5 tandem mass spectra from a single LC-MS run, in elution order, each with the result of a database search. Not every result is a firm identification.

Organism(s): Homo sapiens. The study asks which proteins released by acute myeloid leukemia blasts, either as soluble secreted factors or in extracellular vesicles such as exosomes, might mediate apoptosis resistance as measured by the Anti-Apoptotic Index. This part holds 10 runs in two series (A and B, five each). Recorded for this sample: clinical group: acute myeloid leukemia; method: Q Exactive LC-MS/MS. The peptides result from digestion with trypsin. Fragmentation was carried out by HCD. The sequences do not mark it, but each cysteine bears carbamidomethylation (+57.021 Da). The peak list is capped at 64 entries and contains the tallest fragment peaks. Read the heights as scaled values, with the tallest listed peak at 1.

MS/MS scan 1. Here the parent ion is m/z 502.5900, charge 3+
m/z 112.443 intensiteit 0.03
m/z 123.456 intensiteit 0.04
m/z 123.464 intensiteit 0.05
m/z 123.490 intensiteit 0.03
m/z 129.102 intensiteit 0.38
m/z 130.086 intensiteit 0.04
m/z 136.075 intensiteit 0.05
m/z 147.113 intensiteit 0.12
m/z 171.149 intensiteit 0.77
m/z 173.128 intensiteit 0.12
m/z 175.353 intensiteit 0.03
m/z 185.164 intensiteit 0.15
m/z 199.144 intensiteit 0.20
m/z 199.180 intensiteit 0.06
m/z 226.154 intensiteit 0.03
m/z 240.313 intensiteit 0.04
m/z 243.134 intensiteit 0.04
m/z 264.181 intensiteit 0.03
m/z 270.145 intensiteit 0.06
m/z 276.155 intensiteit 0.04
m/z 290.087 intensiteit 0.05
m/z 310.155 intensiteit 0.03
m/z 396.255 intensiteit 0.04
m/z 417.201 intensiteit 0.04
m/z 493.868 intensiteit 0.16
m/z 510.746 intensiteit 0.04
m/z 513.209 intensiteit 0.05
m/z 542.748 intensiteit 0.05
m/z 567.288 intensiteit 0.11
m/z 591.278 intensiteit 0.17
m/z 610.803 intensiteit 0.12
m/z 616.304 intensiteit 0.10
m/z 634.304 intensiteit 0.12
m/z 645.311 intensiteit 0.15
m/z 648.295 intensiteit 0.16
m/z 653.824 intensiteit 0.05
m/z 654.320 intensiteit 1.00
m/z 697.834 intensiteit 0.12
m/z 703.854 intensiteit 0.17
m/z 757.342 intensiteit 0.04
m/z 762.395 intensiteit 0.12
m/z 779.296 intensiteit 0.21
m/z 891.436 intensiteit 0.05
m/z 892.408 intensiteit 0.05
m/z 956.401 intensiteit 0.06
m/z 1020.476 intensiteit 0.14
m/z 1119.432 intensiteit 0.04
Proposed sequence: VVSSIEQ[+0.9840]KTEGAEK
P(correct): 90%
Lower-ranked matches: none in contention
Mods: deamidation on Q7
Bond coverage: 10 of 13
Peaks accounted for:
m/z 654.32: y12++
m/z 171.15: a2
m/z 129.10: y1-H2O
m/z 199.14: b2
m/z 703.85: y13++
m/z 645.31: y12-H2O++
m/z 1020.48: y9
m/z 147.11: y1
m/z 634.30: y6
m/z 610.80: y11++
m/z 762.40: y7
m/z 567.29: y10++
m/z 891.44: y8
m/z 276.16: y2
m/z 510.75: y9++
m/z 243.13: internal IE
m/z 130.09: y1-NH3

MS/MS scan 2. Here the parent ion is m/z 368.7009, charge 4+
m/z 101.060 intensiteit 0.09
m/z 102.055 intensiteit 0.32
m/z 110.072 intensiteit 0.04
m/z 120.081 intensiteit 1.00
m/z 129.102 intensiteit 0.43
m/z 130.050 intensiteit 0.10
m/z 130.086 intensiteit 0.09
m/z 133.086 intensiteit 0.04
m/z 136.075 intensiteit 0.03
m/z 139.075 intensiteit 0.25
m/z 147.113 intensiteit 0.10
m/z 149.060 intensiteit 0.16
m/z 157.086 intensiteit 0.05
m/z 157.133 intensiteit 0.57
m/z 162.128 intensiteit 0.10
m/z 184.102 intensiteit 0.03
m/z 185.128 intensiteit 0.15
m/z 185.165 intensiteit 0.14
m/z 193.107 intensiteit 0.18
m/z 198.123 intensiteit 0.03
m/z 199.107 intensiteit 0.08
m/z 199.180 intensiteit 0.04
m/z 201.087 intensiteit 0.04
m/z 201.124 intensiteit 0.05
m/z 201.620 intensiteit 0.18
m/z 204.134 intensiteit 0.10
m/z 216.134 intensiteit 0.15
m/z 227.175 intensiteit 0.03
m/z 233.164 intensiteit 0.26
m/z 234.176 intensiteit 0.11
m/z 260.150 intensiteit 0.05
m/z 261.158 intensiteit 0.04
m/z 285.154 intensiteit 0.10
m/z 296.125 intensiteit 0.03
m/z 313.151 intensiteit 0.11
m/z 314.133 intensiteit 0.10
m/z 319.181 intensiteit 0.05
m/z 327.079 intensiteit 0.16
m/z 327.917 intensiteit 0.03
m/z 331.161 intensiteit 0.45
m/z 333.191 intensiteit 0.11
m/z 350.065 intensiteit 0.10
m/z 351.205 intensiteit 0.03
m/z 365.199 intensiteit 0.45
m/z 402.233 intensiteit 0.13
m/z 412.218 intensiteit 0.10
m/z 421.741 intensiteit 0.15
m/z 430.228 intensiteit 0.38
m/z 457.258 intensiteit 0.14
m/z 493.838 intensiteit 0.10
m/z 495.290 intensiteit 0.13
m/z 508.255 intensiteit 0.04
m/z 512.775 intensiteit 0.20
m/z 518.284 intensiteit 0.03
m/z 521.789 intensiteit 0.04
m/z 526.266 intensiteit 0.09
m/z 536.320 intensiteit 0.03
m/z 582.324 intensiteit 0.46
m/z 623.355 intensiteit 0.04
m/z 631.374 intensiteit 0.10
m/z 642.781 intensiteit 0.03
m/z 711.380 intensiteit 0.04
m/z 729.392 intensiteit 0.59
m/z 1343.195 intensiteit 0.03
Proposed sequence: KSDVEAIFSKYGK
P(correct): 99%
Lower-ranked matches: none in contention
Mods: none
Bond coverage: 11 of 12
Peaks accounted for:
m/z 120.08: F immonium
m/z 729.39: y6
m/z 157.13: internal AI-CO
m/z 582.32: y5
m/z 331.16: b3
m/z 365.20: y6++
m/z 129.10: y1-H2O
m/z 430.23: b4
m/z 102.06: E immonium
m/z 233.16: internal IF-CO
m/z 512.78: y9-H2O++
m/z 216.13: b2
m/z 185.13: internal AI
m/z 421.74: y7++
m/z 457.26: y8++
m/z 402.23: a4
m/z 495.29: y4
m/z 313.15: b3-H2O
m/z 147.11: y1
m/z 204.13: y2
m/z 412.22: b4-H2O
m/z 314.13: b3-NH3
m/z 526.27: internal FSKY
m/z 130.09: y1-NH3
m/z 199.11: b2-NH3
m/z 201.09: internal EA
m/z 711.38: y6-H2O
m/z 261.16: internal IF
m/z 184.10: y3++
m/z 136.08: Y immonium
m/z 198.12: b2-H2O

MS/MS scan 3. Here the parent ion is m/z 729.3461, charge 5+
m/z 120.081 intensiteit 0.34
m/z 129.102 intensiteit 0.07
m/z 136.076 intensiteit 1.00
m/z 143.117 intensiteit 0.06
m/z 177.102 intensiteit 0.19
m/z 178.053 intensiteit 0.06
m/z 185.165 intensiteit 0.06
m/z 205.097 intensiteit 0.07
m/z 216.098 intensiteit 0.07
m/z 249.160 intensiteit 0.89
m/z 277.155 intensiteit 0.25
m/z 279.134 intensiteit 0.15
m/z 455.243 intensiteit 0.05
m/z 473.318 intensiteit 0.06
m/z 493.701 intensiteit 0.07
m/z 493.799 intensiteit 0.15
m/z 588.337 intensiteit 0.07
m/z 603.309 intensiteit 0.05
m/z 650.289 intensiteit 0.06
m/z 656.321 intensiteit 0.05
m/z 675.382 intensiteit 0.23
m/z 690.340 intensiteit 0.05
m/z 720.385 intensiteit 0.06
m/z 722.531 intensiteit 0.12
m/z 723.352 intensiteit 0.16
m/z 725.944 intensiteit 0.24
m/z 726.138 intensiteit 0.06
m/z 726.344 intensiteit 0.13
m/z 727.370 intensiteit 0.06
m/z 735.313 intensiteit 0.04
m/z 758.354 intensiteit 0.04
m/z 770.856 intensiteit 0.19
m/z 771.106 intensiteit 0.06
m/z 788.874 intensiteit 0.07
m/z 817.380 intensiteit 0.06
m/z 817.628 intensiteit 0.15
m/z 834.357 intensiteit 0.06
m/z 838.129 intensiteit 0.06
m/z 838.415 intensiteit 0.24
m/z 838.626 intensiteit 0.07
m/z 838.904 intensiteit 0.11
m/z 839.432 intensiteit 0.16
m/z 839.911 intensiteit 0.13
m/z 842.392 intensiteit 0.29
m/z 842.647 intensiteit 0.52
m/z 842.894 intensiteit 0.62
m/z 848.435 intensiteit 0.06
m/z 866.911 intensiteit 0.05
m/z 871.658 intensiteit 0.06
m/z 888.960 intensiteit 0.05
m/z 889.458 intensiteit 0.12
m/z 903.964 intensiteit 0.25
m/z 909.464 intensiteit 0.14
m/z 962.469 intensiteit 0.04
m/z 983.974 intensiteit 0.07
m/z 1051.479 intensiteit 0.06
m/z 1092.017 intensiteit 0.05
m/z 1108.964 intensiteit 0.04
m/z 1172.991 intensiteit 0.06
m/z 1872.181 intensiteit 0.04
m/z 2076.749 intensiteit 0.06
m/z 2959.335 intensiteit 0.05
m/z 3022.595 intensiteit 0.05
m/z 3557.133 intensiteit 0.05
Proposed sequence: YLTNAYSRDEFTNTCPSDKEVEIAYSDVAKR
P(correct): 90%
Lower-ranked matches: none in contention
Mods: only the fixed ones
Bond coverage: 8 of 30
Peaks accounted for:
m/z 136.08: Y immonium
m/z 249.16: a2
m/z 120.08: F immonium
m/z 277.16: b2
m/z 903.96: y16++
m/z 725.94: prec-NH3^5
m/z 675.38: y6
m/z 909.46: y8
m/z 726.34: b6
m/z 588.34: y5
m/z 216.10: internal TN
m/z 983.97: y17++
m/z 726.14: prec-NH3^5 13C
m/z 473.32: y4
m/z 656.32: y17+++
m/z 455.24: y8++

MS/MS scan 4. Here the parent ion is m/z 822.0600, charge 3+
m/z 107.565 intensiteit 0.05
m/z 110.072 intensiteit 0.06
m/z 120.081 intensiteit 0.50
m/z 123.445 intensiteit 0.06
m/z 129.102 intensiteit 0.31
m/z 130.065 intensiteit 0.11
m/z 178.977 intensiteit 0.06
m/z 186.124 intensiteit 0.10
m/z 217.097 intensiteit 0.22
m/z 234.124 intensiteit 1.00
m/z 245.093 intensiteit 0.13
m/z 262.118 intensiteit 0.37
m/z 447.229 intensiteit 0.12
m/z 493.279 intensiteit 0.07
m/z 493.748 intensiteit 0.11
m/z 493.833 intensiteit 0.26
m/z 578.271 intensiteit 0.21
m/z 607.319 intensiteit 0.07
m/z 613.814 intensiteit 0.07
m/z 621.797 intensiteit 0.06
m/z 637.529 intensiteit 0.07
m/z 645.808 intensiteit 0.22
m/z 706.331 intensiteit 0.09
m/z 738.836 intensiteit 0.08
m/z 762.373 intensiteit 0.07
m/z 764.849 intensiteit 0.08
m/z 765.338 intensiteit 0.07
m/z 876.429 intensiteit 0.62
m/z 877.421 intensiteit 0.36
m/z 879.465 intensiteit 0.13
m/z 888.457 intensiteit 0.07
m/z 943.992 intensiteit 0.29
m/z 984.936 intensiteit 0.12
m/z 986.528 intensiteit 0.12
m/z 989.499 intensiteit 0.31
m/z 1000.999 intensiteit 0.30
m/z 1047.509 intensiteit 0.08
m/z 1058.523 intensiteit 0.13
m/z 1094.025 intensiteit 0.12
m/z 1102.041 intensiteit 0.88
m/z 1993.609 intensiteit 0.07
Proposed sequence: NFSDNQ[+0.9840]LQEGKNVIGLQMGTNR
P(correct): 70%
Lower-ranked matches: NFSDN[+0.9840]QLQEGKNVIGLQMGTNR (confidence 10%); NFSDNQLQEGKN[+0.9840]VIGLQMGTNR (confidence 5%)
Peaks accounted for (top candidate):
m/z 234.12: a2
m/z 1102.04: y20++
m/z 876.43: y8
m/z 120.08: F immonium
m/z 262.12: b2
m/z 1001.00: y18++
m/z 943.99: y17++
m/z 578.27: y5
m/z 1058.52: y19++
m/z 245.09: b2-NH3
m/z 879.47: y16++
m/z 447.23: y4
m/z 186.12: internal GK
m/z 706.33: y6

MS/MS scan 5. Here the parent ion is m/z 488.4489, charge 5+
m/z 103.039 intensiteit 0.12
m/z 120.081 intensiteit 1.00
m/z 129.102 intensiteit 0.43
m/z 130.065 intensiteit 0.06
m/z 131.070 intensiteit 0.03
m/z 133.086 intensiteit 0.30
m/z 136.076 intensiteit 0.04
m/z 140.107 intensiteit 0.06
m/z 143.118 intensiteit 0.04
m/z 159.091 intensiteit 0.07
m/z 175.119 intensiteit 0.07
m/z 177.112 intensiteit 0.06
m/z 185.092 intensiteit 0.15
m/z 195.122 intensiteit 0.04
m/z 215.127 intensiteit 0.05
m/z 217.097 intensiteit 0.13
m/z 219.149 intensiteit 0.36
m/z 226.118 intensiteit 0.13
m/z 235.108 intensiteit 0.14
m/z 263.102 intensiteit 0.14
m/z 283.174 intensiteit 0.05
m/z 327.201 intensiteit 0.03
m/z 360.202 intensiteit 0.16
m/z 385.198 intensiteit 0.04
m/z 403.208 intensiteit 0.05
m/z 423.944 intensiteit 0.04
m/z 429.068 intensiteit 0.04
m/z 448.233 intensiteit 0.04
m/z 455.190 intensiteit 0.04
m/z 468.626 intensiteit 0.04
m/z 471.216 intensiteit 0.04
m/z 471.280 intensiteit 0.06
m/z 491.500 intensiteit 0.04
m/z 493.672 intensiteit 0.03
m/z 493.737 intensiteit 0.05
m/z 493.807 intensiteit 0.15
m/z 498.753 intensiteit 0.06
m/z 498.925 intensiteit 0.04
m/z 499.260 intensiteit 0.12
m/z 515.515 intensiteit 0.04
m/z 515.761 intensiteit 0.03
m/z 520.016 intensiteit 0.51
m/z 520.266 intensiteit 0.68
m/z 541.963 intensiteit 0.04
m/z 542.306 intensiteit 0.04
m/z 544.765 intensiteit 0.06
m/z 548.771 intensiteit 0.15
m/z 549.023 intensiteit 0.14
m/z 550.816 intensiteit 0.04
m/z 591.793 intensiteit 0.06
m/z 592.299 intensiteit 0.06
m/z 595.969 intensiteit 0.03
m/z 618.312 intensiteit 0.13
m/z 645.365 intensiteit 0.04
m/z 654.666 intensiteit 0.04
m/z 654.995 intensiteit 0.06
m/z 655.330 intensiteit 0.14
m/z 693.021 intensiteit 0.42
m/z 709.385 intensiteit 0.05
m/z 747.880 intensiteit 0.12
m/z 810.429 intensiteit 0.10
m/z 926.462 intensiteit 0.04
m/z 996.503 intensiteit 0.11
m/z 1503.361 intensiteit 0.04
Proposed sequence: VFDPQNDKPSKWWTCFVKR
P(correct): 90%
Lower-ranked matches: none in contention
Mods: only the fixed ones
Bond coverage: 8 of 18
Peaks accounted for:
m/z 120.08: F immonium
m/z 693.02: y16+++
m/z 219.15: a2
m/z 747.88: y11++
m/z 499.26: internal PSKW
m/z 996.50: y7
m/z 810.43: y6
m/z 175.12: y1
m/z 159.09: W immonium
m/z 498.75: y7++
m/z 592.30: y8++ 13C
m/z 591.79: y8++
m/z 709.39: y5
m/z 926.46: y14++
m/z 498.93: y11+++